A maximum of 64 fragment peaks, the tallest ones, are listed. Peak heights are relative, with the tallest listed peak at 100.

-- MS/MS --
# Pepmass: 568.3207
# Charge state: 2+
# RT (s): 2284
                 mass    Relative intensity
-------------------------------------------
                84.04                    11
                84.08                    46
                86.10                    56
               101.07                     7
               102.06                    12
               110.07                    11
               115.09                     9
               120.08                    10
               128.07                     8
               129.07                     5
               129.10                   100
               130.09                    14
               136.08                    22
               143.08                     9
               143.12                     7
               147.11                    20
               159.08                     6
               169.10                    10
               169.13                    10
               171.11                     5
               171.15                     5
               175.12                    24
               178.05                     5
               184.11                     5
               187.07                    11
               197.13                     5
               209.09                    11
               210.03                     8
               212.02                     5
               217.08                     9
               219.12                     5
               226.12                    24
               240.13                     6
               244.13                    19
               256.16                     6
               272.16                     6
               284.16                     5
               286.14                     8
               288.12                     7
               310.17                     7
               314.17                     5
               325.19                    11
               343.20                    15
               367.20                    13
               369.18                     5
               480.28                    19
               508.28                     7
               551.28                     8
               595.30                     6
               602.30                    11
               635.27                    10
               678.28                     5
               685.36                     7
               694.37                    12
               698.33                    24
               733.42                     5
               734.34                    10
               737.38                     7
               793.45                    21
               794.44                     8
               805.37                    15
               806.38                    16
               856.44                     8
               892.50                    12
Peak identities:
imm. K-NH3 84.08
imm. L/I 86.10
y1-H2O 129.10
y1-NH3 130.09
imm. Y 136.08
y1 147.11
b2-H2O 226.12
b2 244.13
internal DIG 286.14
y2 310.17
internal VVD 314.17
b3-H2O 325.19
b3 343.20
y3 367.20
y4 480.28
y5 595.30
y6 694.37
y7 793.45
y8 892.50
Peptide: DKVVVDIGYK, 99%
Modified residues: none; Elemental formula: C52H86N12O16; Theoretical neutral mass: 1134.6285 Da; Error: -1.4 ppm; Matched intensity: 53%; Backbone bonds with an ion: 8 of 9; Source protein: Small ribosomal subunit protein bS1 (rpsA, A0A0K2G782); Position in protein: 44-53; Organism: Nitrospira moscoviensis; Order taken from the database: D1-K2

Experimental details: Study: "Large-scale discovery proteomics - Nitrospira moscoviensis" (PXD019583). Source organism: Nitrospira moscoviensis. Conditions of this sample: run type: fraction series; strain: M-1; genome: NZ_CP011801.1; material: cells; medium: NOB mineral salts medium with nitrite; setting: membrane bioreactor, steady state; extract: soluble protein fraction, high pH reversed-phase fractionated; fraction: high pH fraction 3. The protein sample was treated with trypsin for digestion. These spectra were measured on Q Exactive.